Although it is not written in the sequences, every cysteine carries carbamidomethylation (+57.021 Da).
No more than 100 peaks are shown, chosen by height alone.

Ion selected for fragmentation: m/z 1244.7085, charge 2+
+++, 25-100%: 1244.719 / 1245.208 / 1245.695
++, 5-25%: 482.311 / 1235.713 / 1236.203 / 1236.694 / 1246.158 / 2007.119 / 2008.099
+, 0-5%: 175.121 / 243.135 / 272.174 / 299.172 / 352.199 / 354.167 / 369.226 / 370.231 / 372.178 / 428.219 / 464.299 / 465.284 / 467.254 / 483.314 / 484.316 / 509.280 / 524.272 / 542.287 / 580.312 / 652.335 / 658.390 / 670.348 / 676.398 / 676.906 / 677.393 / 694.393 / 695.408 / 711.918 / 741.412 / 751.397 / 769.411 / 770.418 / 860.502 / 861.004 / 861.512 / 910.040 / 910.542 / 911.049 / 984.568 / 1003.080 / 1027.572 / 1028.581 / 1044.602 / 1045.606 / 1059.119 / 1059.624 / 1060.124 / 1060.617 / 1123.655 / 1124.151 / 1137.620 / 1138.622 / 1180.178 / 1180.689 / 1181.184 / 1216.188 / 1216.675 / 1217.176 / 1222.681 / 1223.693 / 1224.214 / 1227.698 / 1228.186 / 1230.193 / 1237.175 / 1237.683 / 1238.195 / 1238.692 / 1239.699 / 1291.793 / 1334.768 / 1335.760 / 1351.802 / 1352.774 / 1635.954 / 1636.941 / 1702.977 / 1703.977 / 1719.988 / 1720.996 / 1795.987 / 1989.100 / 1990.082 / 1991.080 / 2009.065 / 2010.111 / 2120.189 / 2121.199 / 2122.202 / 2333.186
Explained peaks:
175.121 → y1 +R
272.174 → y2 +P
369.226 → y3 +P
482.311 → y4 +L
694.393 → y6 +PD
1044.602 → y9 +PPR
1351.802 → y12 +PPL
676.398 → y12^2
711.918 → y13^2 +A
1719.988 → y16 +PLS
860.502 → y16^2
910.040 → y17^2 +V
1059.119 → y20^2 +LGQ
1123.655 → y21^2 +E
1180.178 → y22^2 +L
243.135 → b2 +EL
372.178 → b3 +E
542.287 → b5 +LG
670.348 → b6 +Q
769.411 → b7 +V
1137.620 → b11
2007.119 → b19
2120.189 → b20 +L
352.199 → y3-NH3
464.299 → y4-H2O
465.284 → y4-NH3
580.312 → y5-NH3
1027.572 → y9-NH3
1334.768 → y12-NH3
1702.977 → y16-NH3
354.167 → b3-H2O
467.254 → b4-H2O
524.272 → b5-H2O
652.335 → b6-H2O
751.397 → b7-H2O
1216.675 → b12-H2O
1989.100 → b19-H2O
1235.713 → prec-H2O^2
1236.203 → prec-NH3^2
299.172 → int LGQ
428.219 → int ELGQ
370.231 → y3 M+1
483.314 → y4 M+1
484.316 → y4 M+2
676.906 → y12^2 M+1
770.418 → b7 M+1
861.004 → y16^2 M+1
861.512 → y16^2 M+2
910.542 → y17^2 M+1
911.049 → y17^2 M+2
1028.581 → y9-NH3 M+1
1045.606 → y9 M+1
1059.624 → y20^2 M+1
1060.124 → y20^2 M+2
1060.617 → y20^2 M+3
1124.151 → y21^2 M+1
1138.622 → b11 M+1
1180.689 → y22^2 M+1
1181.184 → y22^2 M+2
1335.760 → y12-NH3 M+1
1703.977 → y16-NH3 M+1
1720.996 → y16 M+1
2121.199 → b20 M+1
2122.202 → b20 M+2
What it could be:
  ELELGQVPLSAPPLPPRPDLPPR, 99%
Elemental formula: C114H186N30O32
Precursor error: +7.0 ppm
Share of listed intensity explained: 25%
Cleavages seen: 14 of 22
Protein match: E3 ubiquitin-protein ligase CBL-C (CBLC, Q9ULV8)
Taxon: Homo sapiens
Precursor neutral mass: 2487.402 Da

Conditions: Sample from Homo sapiens. The sample was digested using trypsin. Precursors were fragmented using HCD.